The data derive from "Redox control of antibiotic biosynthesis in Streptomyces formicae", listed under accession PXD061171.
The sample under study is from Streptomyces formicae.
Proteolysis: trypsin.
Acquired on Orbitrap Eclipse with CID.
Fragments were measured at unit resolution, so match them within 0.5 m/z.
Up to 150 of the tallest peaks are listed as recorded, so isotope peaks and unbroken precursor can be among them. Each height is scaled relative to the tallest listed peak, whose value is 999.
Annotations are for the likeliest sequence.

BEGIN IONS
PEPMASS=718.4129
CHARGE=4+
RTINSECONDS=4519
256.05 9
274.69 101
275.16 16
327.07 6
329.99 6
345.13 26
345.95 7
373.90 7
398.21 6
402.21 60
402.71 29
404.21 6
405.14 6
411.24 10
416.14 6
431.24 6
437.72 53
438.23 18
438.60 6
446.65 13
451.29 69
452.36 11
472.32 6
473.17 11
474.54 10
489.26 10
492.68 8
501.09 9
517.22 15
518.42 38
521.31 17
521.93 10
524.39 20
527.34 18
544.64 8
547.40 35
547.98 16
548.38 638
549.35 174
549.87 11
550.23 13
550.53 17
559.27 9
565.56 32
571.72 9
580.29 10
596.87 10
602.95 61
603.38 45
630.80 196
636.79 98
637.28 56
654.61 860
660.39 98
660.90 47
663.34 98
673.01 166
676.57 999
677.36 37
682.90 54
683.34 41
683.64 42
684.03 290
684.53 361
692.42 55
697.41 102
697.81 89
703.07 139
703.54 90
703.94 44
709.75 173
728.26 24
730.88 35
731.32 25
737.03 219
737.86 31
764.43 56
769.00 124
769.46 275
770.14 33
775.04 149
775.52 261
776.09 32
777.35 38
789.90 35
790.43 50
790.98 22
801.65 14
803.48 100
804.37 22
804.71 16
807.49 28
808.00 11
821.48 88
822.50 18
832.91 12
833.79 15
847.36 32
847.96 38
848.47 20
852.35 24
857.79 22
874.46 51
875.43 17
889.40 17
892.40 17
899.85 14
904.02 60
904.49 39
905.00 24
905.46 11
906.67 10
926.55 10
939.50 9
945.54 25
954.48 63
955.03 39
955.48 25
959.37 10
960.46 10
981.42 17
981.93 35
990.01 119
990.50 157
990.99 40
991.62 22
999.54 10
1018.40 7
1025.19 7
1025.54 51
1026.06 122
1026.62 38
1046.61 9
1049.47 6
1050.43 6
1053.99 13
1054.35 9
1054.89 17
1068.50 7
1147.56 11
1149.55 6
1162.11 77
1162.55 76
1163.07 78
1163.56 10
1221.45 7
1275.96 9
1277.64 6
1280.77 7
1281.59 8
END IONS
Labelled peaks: y1 (451.29); y2 (548.38); y2^2 (274.69); y3 (663.34); y4 (764.43); y5 (821.48); y11^2 (703.54); b11^2 (904.02); b13^2 (990.50); b14^2 (1026.06); y6-18 (874.46); y13^2 or y5-18 (803.48); y1 iso1 (452.36); y2 iso1 (549.35); y5 iso1 (822.50); y6-18 iso1 (875.43)
Rank 1: (tmtpro)-NLGK(tmtpro)DEVTLDLTAAGTDPK(tmtpro), 0.99
Modified residues: a TMTpro tag on the N-terminus, a TMTpro tag on K4 and a TMTpro tag on K19
Formula: C107[13C]21H215N25[15N]6O41
Calculated mass: 2869.6218 Da
Explained intensity: 20%
Bonds covered: 8 of 18
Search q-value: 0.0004
Protein match: Peptidase S8/S53 domain-containing protein (KY5_5080, A0A291QEW0)
Location: 536-554
Protein's organism: Streptomyces formicae